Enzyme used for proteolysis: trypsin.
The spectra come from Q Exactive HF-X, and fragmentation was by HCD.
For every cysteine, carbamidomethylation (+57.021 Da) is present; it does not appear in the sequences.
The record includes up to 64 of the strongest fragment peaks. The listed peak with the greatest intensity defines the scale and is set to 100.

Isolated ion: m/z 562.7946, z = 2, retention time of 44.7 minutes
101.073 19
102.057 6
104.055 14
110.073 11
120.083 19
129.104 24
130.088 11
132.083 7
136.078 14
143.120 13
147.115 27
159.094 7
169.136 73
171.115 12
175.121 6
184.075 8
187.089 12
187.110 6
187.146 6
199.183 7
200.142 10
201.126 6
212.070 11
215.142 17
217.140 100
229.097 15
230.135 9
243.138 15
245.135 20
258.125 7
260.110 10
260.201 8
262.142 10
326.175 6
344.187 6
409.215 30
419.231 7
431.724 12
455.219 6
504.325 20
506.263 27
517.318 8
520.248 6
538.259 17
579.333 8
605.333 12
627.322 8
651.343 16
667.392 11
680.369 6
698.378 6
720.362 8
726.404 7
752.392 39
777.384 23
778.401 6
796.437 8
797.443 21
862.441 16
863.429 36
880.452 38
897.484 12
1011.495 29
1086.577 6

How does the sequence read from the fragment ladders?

In neutral form, the 2+ precursor at m/z 562.7946 has a mass of 1123.575 Da.

Take water plus a proton (19.018) as the start and read the y series from the C-terminus:
y1 147.115: +128.097 = K
y2 262.142: +115.027 = D
y3 409.215: +147.073 = F
y4 538.259: +129.044 = E
y5 651.343: +113.084 = L/I
y6 752.392: +101.049 = T
y7 880.452: +128.060 = Q
y8 1011.495: +131.043 = M
MH+ - last y ion: 113.09 = L/I

IMQTLEFDK, calculated mass 1123.558 Da, is the peptide that was matched. These steps cannot tell L from I.

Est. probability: 99%
Explained peaks:
217.140 a2
752.392 y6
880.452 y7
409.215 y3
1011.495 y8
147.115 y1
129.104 y1-H2O
245.135 b2
101.073 Q immonium
120.083 F immonium
215.142 internal-TL
538.259 y4
862.441 y7-H2O
651.343 y5
243.138 internal-LE
104.055 M immonium
431.724 y7-H2O 2+
130.088 y1-NH3
260.110 internal-MQ
262.142 y2
187.146 internal-TL-CO
102.057 E immonium
520.248 y4-H2O
344.187 internal-TLE
326.175 y5 2+
Likely co-fragmented peptide: VAISHAFALGDVSGSQK/3 at m/z 562.97, with b2 171.115, y4 419.231, y5 506.263, b6 579.333, y6 605.333, y7 720.362, b7 726.404, y8 777.384, b8 797.443